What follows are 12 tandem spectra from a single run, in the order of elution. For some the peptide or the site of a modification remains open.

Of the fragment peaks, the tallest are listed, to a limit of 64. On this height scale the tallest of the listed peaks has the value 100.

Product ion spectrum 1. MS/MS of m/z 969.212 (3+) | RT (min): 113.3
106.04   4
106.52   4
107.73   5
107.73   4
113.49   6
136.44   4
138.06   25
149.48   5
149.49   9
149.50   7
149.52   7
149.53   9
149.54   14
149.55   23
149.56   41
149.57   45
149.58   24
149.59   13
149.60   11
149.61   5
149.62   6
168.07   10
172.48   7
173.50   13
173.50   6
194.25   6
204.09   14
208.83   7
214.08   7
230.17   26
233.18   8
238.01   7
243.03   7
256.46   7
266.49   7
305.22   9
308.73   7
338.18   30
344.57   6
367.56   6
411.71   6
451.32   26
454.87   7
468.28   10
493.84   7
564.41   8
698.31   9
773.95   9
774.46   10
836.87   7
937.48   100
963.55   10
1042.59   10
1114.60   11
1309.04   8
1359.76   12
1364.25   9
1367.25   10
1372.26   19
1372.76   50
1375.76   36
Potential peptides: {"(tmtpro)-YSQK(tmtpro)EDK(tmtpro)YEEEIK(tmtpro)": "more likely than not"}
Peak annotations: whole tag at 305.22, y1 at 451.32, b1 at 468.28, y2 at 564.41, y7 2+ at 773.95, y7 2+ isotope at 774.46, precursor-NH3 3+ at 963.55, b9 2+ at 1042.59, y6 at 1114.60, b6 at 1359.76

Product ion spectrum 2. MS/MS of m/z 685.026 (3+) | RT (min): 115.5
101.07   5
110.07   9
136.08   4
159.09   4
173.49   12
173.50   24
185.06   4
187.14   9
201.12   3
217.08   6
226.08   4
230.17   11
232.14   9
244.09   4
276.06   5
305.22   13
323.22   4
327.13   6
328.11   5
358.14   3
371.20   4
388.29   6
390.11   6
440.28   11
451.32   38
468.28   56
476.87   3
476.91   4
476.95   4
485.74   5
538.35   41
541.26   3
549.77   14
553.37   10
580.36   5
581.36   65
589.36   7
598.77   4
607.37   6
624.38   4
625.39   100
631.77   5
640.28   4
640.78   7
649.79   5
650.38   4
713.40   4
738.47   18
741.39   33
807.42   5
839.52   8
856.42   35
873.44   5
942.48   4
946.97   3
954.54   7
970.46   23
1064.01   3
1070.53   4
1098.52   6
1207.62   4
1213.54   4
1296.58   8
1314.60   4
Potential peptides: {"(tmtpro)-YIC(cam)DNQDTISSK(tmtpro) picked at isotope +1": "highly likely"}
Calculated monoisotopic mass: 2051.0491 Da | Residues the ladder does not order: none
Peak annotations: imm(Q) at 101.07, imm(Y) at 136.08, IS internal at 201.12, DT internal at 217.08, QD internal at 244.09, C(cam)D internal at 276.06, whole tag at 305.22, DNQ internal at 358.14, C(cam)DN internal at 390.11, a1 at 440.28, y1 at 451.32, b1 at 468.28, y2 at 538.35, a2 at 553.37, b2 at 581.36, y3-H2O at 607.37, y3 at 625.39, a3 at 713.40, y4 at 738.47, b3 at 741.39, y5 at 839.52, b4 at 856.42, a5 at 942.48, y6 at 954.54, b5 at 970.46, a6 at 1070.53, b6 at 1098.52, b7 at 1213.54, b8-H2O at 1296.58, b8 at 1314.60

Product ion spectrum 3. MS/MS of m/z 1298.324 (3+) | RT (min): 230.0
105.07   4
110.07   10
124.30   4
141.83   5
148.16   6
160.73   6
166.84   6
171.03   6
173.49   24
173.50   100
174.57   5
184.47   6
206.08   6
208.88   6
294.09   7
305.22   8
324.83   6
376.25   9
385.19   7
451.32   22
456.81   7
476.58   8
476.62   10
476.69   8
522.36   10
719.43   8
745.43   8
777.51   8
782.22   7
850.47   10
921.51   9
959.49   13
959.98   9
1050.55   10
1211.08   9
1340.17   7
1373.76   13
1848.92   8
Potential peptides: {"(tmtpro)-ALETMAEQTTDVVHSPSTDTTPGPDTEAALAK(tmtpro)": "highly likely"}
Calculated monoisotopic mass: 3891.9545 Da | Residues the ladder does not order: L2-T4, Q8-S15, P16-T21, P22-E27, A28-L30
Peak annotations: imm(H) at 110.07, whole tag at 305.22, b1 at 376.25, y1 at 451.32, y2 at 522.36, b4 at 719.43, y5 at 777.51, b5 at 850.47, b6 at 921.51, b15 2+ at 959.49, b7 at 1050.55, y11 at 1373.76

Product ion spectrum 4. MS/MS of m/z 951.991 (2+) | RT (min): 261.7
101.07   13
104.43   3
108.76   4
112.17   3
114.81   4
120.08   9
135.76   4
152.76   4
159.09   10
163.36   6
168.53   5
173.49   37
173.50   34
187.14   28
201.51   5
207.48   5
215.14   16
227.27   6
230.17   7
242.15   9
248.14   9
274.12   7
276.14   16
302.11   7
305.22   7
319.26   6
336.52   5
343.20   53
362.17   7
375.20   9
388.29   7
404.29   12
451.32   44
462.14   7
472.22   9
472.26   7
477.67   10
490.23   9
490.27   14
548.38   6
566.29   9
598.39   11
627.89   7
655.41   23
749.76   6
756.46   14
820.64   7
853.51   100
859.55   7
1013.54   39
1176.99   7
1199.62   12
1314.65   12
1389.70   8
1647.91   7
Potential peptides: unknown

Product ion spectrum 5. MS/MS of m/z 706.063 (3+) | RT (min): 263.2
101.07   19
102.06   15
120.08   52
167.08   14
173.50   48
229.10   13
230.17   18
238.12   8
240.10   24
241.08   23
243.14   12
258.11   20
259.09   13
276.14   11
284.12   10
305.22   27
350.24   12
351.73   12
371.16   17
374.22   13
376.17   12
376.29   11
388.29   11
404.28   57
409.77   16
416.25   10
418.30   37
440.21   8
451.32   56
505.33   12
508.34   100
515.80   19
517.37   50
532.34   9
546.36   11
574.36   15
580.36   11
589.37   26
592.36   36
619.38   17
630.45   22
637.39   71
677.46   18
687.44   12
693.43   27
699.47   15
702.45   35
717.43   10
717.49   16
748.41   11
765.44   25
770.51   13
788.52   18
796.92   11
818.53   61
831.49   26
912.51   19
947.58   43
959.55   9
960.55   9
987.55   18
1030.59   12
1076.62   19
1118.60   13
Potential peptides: no confident match
Part of the spectrum fits: (tmtpro)-VQGLEQAVDSFEGK(tmtpro) (3+, m/z 705.73): y1 at 451.32, y2 at 508.34, b2 at 532.34, b3 at 589.37, y3 at 637.39, b4 at 702.45, b5 at 831.49, b6 at 959.55, b7 at 1030.59

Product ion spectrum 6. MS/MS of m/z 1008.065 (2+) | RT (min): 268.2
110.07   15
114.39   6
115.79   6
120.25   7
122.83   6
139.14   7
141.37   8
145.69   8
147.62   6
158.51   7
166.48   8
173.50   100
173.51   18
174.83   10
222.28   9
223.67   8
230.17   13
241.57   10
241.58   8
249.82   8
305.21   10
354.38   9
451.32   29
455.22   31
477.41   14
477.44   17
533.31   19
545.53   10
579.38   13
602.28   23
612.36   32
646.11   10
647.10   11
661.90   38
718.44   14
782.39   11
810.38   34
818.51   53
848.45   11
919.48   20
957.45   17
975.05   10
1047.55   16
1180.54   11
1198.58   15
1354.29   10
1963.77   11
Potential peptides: no reliable match

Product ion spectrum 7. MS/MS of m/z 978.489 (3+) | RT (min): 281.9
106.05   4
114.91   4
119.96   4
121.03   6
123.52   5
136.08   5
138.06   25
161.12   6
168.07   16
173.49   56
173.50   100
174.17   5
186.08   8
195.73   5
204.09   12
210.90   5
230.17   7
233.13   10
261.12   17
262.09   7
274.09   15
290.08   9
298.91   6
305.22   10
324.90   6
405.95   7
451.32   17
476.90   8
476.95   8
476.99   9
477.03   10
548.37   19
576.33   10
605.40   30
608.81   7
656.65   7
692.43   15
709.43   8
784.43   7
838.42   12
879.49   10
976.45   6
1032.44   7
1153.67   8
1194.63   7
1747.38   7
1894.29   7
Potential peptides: no reliable match

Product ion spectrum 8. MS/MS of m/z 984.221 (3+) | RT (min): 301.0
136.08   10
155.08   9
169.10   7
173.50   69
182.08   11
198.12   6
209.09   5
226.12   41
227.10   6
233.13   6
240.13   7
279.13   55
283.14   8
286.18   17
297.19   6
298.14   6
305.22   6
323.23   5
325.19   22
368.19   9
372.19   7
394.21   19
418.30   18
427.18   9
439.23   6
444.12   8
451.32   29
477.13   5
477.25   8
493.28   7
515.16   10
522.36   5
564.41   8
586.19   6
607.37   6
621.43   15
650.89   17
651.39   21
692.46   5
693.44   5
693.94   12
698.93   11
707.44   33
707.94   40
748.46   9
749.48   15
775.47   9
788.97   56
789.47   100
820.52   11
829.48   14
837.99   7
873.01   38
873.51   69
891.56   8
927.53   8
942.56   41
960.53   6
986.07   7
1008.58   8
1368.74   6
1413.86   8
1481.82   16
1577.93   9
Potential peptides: no peptide assigned

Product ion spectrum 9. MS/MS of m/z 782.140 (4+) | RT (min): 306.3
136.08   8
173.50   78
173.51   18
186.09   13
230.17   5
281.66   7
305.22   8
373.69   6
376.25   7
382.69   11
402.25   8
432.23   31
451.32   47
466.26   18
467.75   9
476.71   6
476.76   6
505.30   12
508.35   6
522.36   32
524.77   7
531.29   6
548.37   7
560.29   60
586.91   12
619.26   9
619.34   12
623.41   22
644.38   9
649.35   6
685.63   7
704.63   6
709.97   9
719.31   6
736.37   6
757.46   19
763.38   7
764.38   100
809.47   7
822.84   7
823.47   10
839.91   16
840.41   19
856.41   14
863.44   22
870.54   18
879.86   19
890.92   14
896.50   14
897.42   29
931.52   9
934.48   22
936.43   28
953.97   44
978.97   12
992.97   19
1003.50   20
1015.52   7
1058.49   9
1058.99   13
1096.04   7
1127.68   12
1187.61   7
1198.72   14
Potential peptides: no peptide assigned

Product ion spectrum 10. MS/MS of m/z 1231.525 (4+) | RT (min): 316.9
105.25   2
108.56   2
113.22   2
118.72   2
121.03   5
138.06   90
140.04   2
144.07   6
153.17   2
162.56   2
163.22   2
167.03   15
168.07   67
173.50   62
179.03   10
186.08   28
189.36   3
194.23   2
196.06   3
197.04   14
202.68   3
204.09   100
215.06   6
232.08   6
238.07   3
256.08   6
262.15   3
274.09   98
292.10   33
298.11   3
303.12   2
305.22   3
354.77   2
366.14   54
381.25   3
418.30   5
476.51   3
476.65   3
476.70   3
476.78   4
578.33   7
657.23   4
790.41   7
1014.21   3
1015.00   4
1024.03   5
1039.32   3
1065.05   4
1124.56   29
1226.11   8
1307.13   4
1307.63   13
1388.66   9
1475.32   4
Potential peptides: not identified

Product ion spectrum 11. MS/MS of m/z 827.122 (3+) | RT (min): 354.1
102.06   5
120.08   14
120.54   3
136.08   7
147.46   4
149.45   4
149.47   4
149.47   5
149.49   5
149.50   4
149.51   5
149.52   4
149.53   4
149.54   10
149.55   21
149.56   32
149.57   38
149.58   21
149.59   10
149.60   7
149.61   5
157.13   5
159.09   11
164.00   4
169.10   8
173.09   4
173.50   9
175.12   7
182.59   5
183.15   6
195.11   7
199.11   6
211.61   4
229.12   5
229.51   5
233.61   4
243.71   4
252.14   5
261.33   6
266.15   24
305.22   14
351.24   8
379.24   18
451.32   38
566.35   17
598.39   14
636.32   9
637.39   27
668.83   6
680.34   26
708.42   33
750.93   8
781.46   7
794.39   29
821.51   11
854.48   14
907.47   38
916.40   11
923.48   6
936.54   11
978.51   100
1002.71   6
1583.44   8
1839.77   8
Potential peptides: not identified

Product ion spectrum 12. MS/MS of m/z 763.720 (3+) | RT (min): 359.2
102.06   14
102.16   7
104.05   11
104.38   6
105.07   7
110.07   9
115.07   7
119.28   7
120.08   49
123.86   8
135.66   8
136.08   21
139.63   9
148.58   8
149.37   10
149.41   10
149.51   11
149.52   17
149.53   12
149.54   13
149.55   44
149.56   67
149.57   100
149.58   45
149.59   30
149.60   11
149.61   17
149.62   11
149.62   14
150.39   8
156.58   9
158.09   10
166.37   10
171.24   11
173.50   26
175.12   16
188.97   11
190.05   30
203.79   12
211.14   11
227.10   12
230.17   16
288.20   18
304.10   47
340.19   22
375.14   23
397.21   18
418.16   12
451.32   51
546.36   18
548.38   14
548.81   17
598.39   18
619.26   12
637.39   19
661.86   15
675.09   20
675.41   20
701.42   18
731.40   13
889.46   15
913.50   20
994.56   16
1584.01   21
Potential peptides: {"(ac)-M(ox)NAPPAFESFLLFEGEK(tmtpro)": "about even"}
Peak annotations: imm(E) at 102.06, imm(M) at 104.05, imm(F) at 120.08, b1 at 190.05, b2 at 304.10, b3 at 375.14, y1 at 451.32, y3 at 637.39, y5 at 913.50

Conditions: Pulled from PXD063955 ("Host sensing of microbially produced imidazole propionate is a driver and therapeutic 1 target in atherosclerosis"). The sample was obtained from Mus musculus. Digestion of the proteins employed trypsin. Acquisition: HCD on Orbitrap Fusion.